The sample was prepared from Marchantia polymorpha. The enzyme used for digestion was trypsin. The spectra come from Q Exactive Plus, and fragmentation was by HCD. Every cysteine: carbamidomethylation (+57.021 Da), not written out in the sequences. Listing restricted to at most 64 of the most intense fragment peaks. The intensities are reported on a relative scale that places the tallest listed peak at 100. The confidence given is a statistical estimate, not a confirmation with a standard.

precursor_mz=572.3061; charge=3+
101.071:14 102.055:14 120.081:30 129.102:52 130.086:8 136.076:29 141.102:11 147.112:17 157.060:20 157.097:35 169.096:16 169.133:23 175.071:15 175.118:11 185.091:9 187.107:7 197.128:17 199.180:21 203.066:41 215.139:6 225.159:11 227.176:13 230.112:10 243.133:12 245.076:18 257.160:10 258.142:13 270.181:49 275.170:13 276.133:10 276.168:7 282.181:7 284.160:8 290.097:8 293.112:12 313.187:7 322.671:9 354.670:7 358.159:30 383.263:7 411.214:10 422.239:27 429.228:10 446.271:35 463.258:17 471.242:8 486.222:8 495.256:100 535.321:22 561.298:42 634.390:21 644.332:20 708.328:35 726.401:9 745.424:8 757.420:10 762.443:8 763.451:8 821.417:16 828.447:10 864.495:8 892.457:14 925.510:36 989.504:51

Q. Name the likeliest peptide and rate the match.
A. GVLLEDVPALM[Oxidation]DGLTR
Est. probability: 99%

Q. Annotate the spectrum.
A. Imm-E (102.055), a2 (129.102), int. PA-CO (141.102), b2 (157.097), int. PA (169.096), int. VP-CO (169.133), y1 (175.118), int. VP (197.128), int. LL-CO (199.180), int. LT (215.139), int. LL (227.176), int. LE (243.133), int. ED (245.076), b3 (270.181), y2 (276.168), int. PAL (282.181), y6-CH4SO++ (322.671), y6++ (354.670), int. LED (358.159), b4 (383.263), y7++ (411.214), y4 (446.271), y9-CH4SO++ (463.258), int. LLED (471.242), y9++ (495.256), y5 (561.298), y6-CH4SO (644.332), y6 (708.328), b7 (726.401), y7-CH4SO (757.420), y7 (821.417), y8 (892.457), y9-CH4SO (925.510), y9 (989.504)
Further peaks fit a co-eluting peptide: SDSPVYEATQVLFQK/3 at m/z 571.29, with y1 (147.112), b2 (203.066), y2 (275.170), b3 (290.097), y3 (422.239), y4 (535.321), y5 (634.390)